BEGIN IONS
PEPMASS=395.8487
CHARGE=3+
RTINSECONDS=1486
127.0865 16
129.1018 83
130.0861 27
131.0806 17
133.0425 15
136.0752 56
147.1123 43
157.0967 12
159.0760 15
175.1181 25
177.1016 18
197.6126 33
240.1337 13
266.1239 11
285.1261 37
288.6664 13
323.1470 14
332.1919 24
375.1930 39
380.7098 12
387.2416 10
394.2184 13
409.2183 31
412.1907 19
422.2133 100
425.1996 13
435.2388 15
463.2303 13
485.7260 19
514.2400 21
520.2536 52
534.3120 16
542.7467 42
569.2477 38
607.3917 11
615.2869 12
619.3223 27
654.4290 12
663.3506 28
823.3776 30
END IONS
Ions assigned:
129.1018,y1-H2O
130.0861,y1-NH3
131.0806,a2
133.0425,immonium C(cam)
147.1123,y1
159.0760,b2
412.1907,y6²⁺
435.2388,y3
485.7260,y7²⁺
514.2400,y8²⁺
534.3120,y4
542.7467,y9²⁺
663.3506,y5
823.3776,y6
Best candidate: TGGFC[Carbamidomethyl]EVC[Carbamidomethyl]KK (99%)
PTMs: carbamidomethylation on C5 and carbamidomethylation on C8 | Share of listed intensity explained: 37% | Bond coverage: 8 of 9 | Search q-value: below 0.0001 | Observed mass: 1184.524 Da

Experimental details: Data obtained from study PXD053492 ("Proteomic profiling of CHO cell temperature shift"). The sample material stems from Cricetulus griseus. Sample conditions: strain: CHO-K1 (monoclonal antibody producing); material: cells; medium: SFM-II; treatment: temperature shift to 31 °C. Enzyme: trypsin. MS instrument: Orbitrap Eclipse | fragmentation: HCD.